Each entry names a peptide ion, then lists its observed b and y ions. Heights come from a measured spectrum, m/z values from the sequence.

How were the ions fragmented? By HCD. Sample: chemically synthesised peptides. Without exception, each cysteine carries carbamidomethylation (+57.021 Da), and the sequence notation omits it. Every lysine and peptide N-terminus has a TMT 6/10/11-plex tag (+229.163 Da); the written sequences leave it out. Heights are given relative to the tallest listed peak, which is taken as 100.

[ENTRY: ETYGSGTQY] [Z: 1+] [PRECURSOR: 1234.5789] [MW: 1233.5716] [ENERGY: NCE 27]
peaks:
310.140; 2.0 <y2>,
359.213; 29.0 <b1>,
460.260; 34.0 <b2>,
555.241; 1.0 <y5>,
612.262; 6.0 <y6>,
623.324; 61.0 <b3>,
680.345; 42.0 <b4>,
767.377; 55.0 <b5>,
775.326; 8.0 <y7>,
824.399; 38.0 <b6>,
876.373; 13.0 <y8>,
925.446; 67.0 <b7>,
1053.505; 100.0 <b8>
$$$$

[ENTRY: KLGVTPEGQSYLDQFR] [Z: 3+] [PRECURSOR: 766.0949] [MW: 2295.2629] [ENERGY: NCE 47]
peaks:
175.119; 53.0 <y1>,
283.140; 2.0 <y4++>,
294.218; 30.0 <b1++>,
322.187; 12.0 <y2>,
350.760; 28.0 <b2++>,
379.270; 100.0 <b3++>,
428.805; 27.0 <b4++>,
450.246; 79.0 <y3>,
479.328; 22.0 <b5++>,
527.855; 2.0 <b6++>,
565.273; 10.0 <y4>,
587.428; 31.0 <b1>,
592.376; 8.0 <b7++>,
620.887; 4.0 <b8++>,
678.357; 7.0 <y5>,
684.916; 3.0 <b9++>,
700.512; 11.0 <b2>,
757.534; 24.0 <b3>,
841.420; 6.0 <y6>,
856.602; 9.0 <b4>,
928.452; 5.0 <y7>,
957.650; 4.0 <b5>,
1113.532; 6.0 <y9>,
1242.575; 2.0 <y10>,
1339.628; 4.0 <y11>
$$$$

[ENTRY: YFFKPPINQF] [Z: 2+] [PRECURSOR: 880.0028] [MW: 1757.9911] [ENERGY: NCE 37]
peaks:
166.086; 2.0 <y1>,
294.145; 2.0 <y2>,
393.234; 34.0 <b1>,
408.188; 2.0 <y3>,
540.302; 29.0 <b2>,
571.344; 18.0 <b5++>,
618.325; 10.0 <y5>,
619.871; 2.0 <b6++>,
676.413; 25.0 <b7++>,
687.370; 27.0 <b3>,
715.377; 100.0 <y6>,
733.434; 32.0 <b8++>,
797.463; 11.0 <b9++>,
1044.628; 32.0 <b4>,
1072.635; 8.0 <y7>,
1141.681; 1.0 <b5>,
1219.704; 4.0 <y8>,
1351.818; 1.0 <b7>,
1366.772; 5.0 <y9>,
1465.861; 1.0 <b8>
$$$$

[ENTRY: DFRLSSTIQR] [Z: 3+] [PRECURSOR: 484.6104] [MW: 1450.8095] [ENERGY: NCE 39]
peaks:
175.119; 71.0 <y1>,
259.158; 1.0 <y4++>,
303.178; 12.0 <y2>,
324.687; 30.0 <b3++>,
345.197; 100.0 <b1>,
381.229; 2.0 <b4++>,
416.262; 8.0 <y3>,
424.745; 3.0 <b5++>,
468.261; 7.0 <b6++>,
480.783; 2.0 <y8++>,
492.266; 10.0 <b2>,
517.309; 9.0 <y4>,
518.785; 26.0 <b7++>,
554.317; 85.0 <y9++>,
575.327; 8.0 <b8++>,
604.341; 12.0 <y5>,
639.356; 7.0 <b9++>,
648.367; 12.0 <b3>,
691.373; 16.0 <y6>,
804.457; 10.0 <y7>
$$$$

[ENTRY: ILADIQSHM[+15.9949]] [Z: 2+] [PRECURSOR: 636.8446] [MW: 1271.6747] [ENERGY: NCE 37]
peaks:
166.053; 5.0 <y1>,
303.112; 13.0 <y2>,
343.254; 16.0 <b1>,
390.144; 6.0 <y3>,
456.338; 14.0 <b2>,
527.375; 11.0 <b3>,
554.322; 3.0 <b8++>,
631.287; 2.0 <y5>,
642.402; 100.0 <b4>,
755.486; 36.0 <b5>,
883.545; 34.0 <b6>,
970.577; 25.0 <b7>
$$$$

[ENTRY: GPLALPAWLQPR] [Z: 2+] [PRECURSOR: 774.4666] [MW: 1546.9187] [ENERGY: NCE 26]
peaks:
175.119; 4.0 <y1>,
272.172; 20.0 <y2>,
287.192; 46.0 <b1>,
400.230; 7.0 <y3>,
497.328; 23.0 <b3>,
513.314; 5.0 <y4>,
568.366; 52.0 <b4>,
631.374; 5.0 <y11++>,
681.450; 100.0 <b5>,
699.394; 5.0 <y5>,
849.540; 17.0 <b7>,
867.484; 100.0 <y7>,
980.568; 32.0 <y8>,
1035.619; 13.0 <b8>,
1051.605; 24.0 <y9>,
1148.703; 17.0 <b9>,
1261.742; 46.0 <y11>,
1276.761; 33.0 <b10>
$$$$